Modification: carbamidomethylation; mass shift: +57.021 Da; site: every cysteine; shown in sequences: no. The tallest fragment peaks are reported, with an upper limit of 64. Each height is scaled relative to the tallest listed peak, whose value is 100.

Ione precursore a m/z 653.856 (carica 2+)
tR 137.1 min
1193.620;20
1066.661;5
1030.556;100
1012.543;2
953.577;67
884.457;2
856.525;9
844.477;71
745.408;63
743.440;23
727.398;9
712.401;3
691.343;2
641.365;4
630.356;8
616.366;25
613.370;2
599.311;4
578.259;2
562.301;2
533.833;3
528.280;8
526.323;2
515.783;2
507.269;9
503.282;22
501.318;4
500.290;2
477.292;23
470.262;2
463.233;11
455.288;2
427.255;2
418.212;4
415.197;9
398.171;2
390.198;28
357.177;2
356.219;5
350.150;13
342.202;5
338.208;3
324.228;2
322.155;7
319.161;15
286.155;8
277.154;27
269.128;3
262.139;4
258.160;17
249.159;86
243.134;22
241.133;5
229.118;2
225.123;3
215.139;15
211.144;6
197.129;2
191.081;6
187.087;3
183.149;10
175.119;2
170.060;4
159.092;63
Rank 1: IYWVELLAGDK
Certainty: almost certain, 99%
Modifications: none; Calculated monoisotopic mass: 1305.6969 Da; Intensity explained: 76%; Backbone bonds with an ion: 9 of 10; Source protein: Isocitrate dehydrogenase [NADP] (icd, O67480); Taxon: Aquifex aeolicus; Residues whose order the peaks leave open: D10-K11
Peak labels: [(159.092, "imm(W)"), (215.139, "int(EL-CO)"), (225.123, "int(EL-H2O)"), (229.118, "int(VE)"), (243.134, "int(EL)"), (249.159, "a2"), (258.160, "int(WV-CO)"), (262.139, "y2"), (277.154, "b2"), (286.155, "int(WV)"), (319.161, "y3"), (322.155, "int(YW-CO)"), (338.208, "int(ELL-H2O)"), (342.202, "int(VEL)"), (350.150, "int(YW)"), (356.219, "int(ELL)"), (357.177, "int(LAGD)"), (390.198, "y4"), (415.197, "int(WVE)"), (427.255, "int(ELLA)"), (455.288, "int(VELL)"), (463.233, "b3"), (503.282, "y5"), (507.269, "y9-NH3^2"), (515.783, "y9^2"), (528.280, "int(WVEL)"), (562.301, "b4"), (578.259, "int(YWVE)"), (616.366, "y6"), (691.343, "b5"), (727.398, "y7-H2O"), (745.408, "y7"), (844.477, "y8"), (1012.543, "y9-H2O"), (1030.556, "y9"), (1193.620, "y10")]

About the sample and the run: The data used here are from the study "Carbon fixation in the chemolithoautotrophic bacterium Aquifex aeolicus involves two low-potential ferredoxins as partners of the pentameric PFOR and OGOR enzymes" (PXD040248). The biological source of the sample is Aquifex aeolicus. Recorded for this sample: strain: VF5; material: cells; medium: SME mineral medium with thiosulfate under H2/CO2; time: late exponential phase; extract: total protein extract (5% SDS), S-Trap digestion. Digestion of the proteins employed trypsin. The fragmentation method was HCD, and the measurements were made on Q Exactive.